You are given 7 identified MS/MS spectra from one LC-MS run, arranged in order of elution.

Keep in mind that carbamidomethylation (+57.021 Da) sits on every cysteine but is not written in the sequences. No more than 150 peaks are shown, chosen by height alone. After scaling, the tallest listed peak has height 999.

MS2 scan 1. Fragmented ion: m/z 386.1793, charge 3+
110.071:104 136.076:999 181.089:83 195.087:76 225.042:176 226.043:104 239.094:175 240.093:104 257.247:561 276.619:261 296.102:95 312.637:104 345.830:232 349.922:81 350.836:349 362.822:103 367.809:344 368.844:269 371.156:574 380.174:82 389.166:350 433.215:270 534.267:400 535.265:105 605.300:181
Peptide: HNHYATGSNR (0.90)
Molecular formula: C47H69N19O16; Monoisotopic mass: 1155.5170 Da; Order not shown by the fragments: H1-H3, G7-R10
Identified fragments:
  110.071 H immonium
  136.076 Y immonium
  195.087 b3^2
  276.619 b4^2
  371.156 b3-H2O
  380.174 precursor-H2O^3
  389.166 b3
  433.215 y4
  534.267 y5
  535.265 y5 iso1
  605.300 y6

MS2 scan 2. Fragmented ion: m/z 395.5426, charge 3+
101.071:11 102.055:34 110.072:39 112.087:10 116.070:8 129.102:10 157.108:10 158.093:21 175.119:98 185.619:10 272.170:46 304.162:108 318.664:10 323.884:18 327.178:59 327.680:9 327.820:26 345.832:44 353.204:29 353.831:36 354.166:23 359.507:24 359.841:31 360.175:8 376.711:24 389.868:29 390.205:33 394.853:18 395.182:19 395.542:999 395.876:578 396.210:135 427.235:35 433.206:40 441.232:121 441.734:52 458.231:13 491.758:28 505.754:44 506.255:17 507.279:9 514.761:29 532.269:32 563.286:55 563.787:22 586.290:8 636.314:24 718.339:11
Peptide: RRGPGEVEER (0.99)
Molecular formula: C47H81N19O17; Monoisotopic mass: 1183.6058 Da; Order not shown by the fragments: G5-E6
Identified fragments:
  102.055 E immonium
  112.087 R-NH3 immonium
  157.108 b2^2
  158.093 y1-NH3
  175.119 y1
  185.619 b3^2
  304.162 y2
  318.664 b6-NH3^2
  327.178 b6^2
  327.680 b6^2 iso1
  353.204 b3-NH3
  376.711 b7^2
  389.868 precursor-NH3^3
  390.205 precursor-NH3^3 iso1
  395.542 precursor^3
  395.876 precursor^3 iso1
  396.210 precursor^3 iso2
  433.206 y3
  441.232 b8^2
  441.734 b8^2 iso1
  505.754 b9^2
  506.255 b9^2 iso1
  507.279 b5-NH3
  514.761 y9^2
  532.269 y4
  636.314 b6-NH3
  718.339 y6

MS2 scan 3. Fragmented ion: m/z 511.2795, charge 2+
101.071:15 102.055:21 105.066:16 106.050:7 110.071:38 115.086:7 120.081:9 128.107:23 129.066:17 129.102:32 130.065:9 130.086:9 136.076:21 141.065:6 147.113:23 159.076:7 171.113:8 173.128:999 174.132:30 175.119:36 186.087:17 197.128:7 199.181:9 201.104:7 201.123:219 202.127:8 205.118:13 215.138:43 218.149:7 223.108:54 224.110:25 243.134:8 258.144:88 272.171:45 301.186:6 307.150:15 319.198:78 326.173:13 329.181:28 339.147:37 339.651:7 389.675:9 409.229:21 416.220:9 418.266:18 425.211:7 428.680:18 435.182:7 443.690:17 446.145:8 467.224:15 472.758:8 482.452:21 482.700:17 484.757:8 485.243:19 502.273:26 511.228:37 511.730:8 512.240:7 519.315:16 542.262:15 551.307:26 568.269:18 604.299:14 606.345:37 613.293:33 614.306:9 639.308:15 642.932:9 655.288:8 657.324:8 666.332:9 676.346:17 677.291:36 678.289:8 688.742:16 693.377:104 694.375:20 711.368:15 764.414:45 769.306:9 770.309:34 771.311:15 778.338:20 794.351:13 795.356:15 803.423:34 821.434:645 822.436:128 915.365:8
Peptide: SIGASSTVTAK (0.99)
Molecular formula: C42H76N12O17; Monoisotopic mass: 1020.5451 Da; Order not shown by the fragments: S1-I2
Identified fragments:
  101.071 int. GA-CO
  129.066 int. GA
  129.102 y1-H2O
  130.086 y1-NH3
  141.065 int. AS-H2O
  147.113 y1
  159.076 int. AS
  171.113 int. IG
  173.128 a2
  174.132 a2 iso1
  201.123 b2
  202.127 b2 iso1
  218.149 y2
  258.144 b3
  301.186 y3-H2O
  319.198 y3
  329.181 b4
  418.266 y4
  502.273 precursor-H2O^2
  519.315 y5
  606.345 y6
  676.346 y7-NH3
  693.377 y7
  694.375 y7 iso1
  764.414 y8
  803.423 y9-H2O
  821.434 y9
  822.436 y9 iso1

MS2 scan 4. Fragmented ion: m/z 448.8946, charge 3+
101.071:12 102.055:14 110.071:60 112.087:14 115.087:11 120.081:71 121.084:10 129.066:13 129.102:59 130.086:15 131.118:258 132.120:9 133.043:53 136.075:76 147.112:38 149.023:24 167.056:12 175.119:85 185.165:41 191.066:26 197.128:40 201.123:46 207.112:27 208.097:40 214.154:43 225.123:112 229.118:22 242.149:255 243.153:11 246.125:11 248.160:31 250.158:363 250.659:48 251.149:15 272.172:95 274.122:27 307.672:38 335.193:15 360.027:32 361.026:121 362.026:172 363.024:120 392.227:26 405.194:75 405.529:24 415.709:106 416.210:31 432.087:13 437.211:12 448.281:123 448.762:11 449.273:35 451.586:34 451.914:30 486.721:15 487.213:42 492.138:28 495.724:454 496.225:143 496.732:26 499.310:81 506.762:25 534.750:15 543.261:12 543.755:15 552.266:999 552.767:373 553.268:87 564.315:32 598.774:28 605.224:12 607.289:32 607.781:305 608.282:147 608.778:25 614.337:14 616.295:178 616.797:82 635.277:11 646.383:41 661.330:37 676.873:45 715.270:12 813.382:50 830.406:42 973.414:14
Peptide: LQICSEDARPR (0.99)
Molecular formula: C54H93N19O19S; Monoisotopic mass: 1343.6616 Da; Order not shown by the fragments: S5-E6, A8-R9
Identified fragments:
  101.071 Q immonium
  102.055 E immonium
  112.087 R-NH3 immonium
  133.043 C(cam) immonium
  175.119 y1
  214.154 a2
  225.123 b2-NH3
  242.149 b2
  243.153 b2 iso1
  246.125 int. IC-CO
  250.158 y4^2
  250.659 y4^2 iso1
  272.172 y2
  274.122 int. IC
  307.672 y5^2
  415.709 y7^2
  416.210 y7^2 iso1
  486.721 y8-H2O^2
  487.213 y8-NH3^2
  492.138 int. CSED
  495.724 y8^2
  496.225 y8^2 iso1
  499.310 y4
  543.261 y9-H2O^2
  543.755 y9-NH3^2
  552.266 y9^2
  552.767 y9^2 iso1
  553.268 y9^2 iso2
  607.289 y10-H2O^2
  607.781 y10-NH3^2
  608.282 y10-NH3^2 iso1
  614.337 y5
  616.295 y10^2
  616.797 y10^2 iso1
  813.382 y7-NH3
  830.406 y7
  973.414 y8-NH3

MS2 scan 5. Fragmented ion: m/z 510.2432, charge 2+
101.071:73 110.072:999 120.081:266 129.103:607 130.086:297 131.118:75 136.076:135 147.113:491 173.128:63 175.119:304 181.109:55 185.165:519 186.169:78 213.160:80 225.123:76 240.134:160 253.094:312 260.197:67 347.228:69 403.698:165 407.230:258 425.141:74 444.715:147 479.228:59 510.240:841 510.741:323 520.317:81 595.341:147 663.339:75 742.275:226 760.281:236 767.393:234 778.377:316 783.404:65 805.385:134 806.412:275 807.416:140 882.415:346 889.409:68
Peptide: HDGDTFSIK (0.99)
Molecular formula: C44H66N12O16; Monoisotopic mass: 1018.4720 Da; Order not shown by the fragments: G3-D4, T5-F6
Identified fragments:
  110.072 H immonium
  120.081 F immonium
  129.103 y1-H2O
  130.086 y1-NH3
  147.113 y1
  253.094 b2
  260.197 y2
  347.228 y3
  425.141 b4
  510.240 precursor^2
  510.741 precursor^2 iso1
  595.341 y5
  742.275 b7-H2O
  760.281 b7
  767.393 y7
  882.415 y8

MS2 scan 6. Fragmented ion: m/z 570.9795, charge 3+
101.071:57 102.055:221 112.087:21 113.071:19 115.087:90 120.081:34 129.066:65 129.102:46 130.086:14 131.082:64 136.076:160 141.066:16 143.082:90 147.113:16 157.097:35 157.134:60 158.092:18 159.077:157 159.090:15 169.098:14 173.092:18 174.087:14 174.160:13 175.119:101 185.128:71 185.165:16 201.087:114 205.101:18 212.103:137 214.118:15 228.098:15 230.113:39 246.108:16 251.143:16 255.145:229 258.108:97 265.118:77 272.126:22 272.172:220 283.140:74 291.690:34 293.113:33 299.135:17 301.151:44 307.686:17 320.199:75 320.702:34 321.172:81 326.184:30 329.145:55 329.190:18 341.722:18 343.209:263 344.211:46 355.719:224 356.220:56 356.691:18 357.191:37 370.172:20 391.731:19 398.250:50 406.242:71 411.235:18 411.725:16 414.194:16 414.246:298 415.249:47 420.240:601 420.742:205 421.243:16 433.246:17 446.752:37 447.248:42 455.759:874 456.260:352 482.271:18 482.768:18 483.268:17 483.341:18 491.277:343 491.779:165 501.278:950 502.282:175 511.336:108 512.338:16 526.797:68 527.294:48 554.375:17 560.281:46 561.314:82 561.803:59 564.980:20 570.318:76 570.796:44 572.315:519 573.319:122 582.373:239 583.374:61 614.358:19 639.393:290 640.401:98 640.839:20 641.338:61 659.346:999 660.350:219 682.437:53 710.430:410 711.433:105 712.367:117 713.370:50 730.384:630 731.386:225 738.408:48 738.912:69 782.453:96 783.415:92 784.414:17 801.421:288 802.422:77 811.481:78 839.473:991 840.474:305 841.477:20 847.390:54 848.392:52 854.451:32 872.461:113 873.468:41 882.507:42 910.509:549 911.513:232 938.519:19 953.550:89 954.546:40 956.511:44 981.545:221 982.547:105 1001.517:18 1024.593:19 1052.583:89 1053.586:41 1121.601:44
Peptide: RLQLAGAEAAASASAAPR (0.99)
Molecular formula: C71H123N25O24; Monoisotopic mass: 1709.9173 Da; Order not shown by the fragments: R1-Q3, S12-A13
Identified fragments:
  101.071 Q immonium
  102.055 E immonium
  112.087 R-NH3 immonium
  115.087 int. AA-CO
  129.066 int. AG
  131.082 int. AS-CO
  141.066 int. AS-H2O
  143.082 int. AA
  157.134 int. LA-CO
  158.092 y1-NH3
  159.077 int. AS
  169.098 int. AP
  173.092 int. AE-CO
  175.119 y1
  185.128 int. LA
  201.087 int. AE
  212.103 int. AAS-H2O
  214.118 int. AAA
  228.098 int. SAS-H2O
  230.113 int. AAS
  246.108 int. SAS
  251.143 y5^2
  255.145 y2-NH3
  258.108 int. GAE
  272.126 int. AEA
  272.172 y2
  291.690 b5^2
  301.151 int. AAAS
  320.199 b6^2
  320.702 b6^2 iso1
  321.172 y7-H2O^2
  326.184 y3-NH3
  329.145 int. AGAE
  343.209 y3
  344.211 y3 iso1
  355.719 b7^2
  356.220 b7^2 iso1
  356.691 y8-H2O^2
  398.250 b3
  411.235 b8-H2O^2
  411.725 b8-NH3^2
  414.246 y4
  415.249 y4 iso1
  420.240 b8^2
  420.742 b8^2 iso1
  421.243 b8^2 iso2
  446.752 b9-H2O^2
  447.248 b9-NH3^2
  455.759 b9^2
  456.260 b9^2 iso1
  482.271 b10-H2O^2
  483.341 a4
  491.277 b10^2
  491.779 b10^2 iso1
  501.278 y5
  502.282 y5 iso1
  511.336 b4
  512.338 b4 iso1
  526.797 b11^2
  527.294 b11^2 iso1
  554.375 a5
  561.803 b12-NH3^2
  564.980 precursor-H2O^3
  582.373 b5
  583.374 b5 iso1
  639.393 b6
  640.401 b6 iso1
  640.839 b14-NH3^2
  641.338 y7-H2O
  659.346 y7
  660.350 y7 iso1
  682.437 a7
  710.430 b7
  711.433 b7 iso1
  712.367 y8-H2O
  713.370 y8-H2O iso1
  730.384 y8
  731.386 y8 iso1
  783.415 y9-H2O
  784.414 y9-H2O iso1
  801.421 y9
  802.422 y9 iso1
  811.481 a8
  839.473 b8
  840.474 b8 iso1
  841.477 b8 iso2
  854.451 y10-H2O
  872.461 y10
  873.468 y10 iso1
  910.509 b9
  911.513 b9 iso1
  953.550 a10
  954.546 a10 iso1
  981.545 b10
  982.547 b10 iso1
  1024.593 a11
  1052.583 b11
  1053.586 b11 iso1
  1121.601 b12-H2O

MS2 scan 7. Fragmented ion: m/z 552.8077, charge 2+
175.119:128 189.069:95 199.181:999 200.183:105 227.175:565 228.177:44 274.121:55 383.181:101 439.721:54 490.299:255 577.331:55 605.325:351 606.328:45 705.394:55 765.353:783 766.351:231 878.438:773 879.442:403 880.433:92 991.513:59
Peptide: LLLCDTTLR (0.99)
Molecular formula: C47H85N13O15S; Monoisotopic mass: 1103.6009 Da; Order not shown by the fragments: T6-L8
Identified fragments:
  175.119 y1
  199.181 a2
  200.183 a2 iso1
  227.175 b2
  228.177 b2 iso1
  274.121 int. LC
  383.181 y6^2
  439.721 y7^2
  490.299 y4
  605.325 y5
  606.328 y5 iso1
  765.353 y6
  766.351 y6 iso1
  878.438 y7
  879.442 y7 iso1
  991.513 y8

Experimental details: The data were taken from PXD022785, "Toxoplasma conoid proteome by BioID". The origin of the sample is Toxoplasma gondii RH. Experimental condition: strain: RH Δku80 TATi; material: tachyzoites; treatment: biotin; dose: 150 µM; time: 24 h; medium: ED1 medium in human foreskin fibroblasts; extract: streptavidin pulldown. Digestion: trypsin. Spectra from Q Exactive.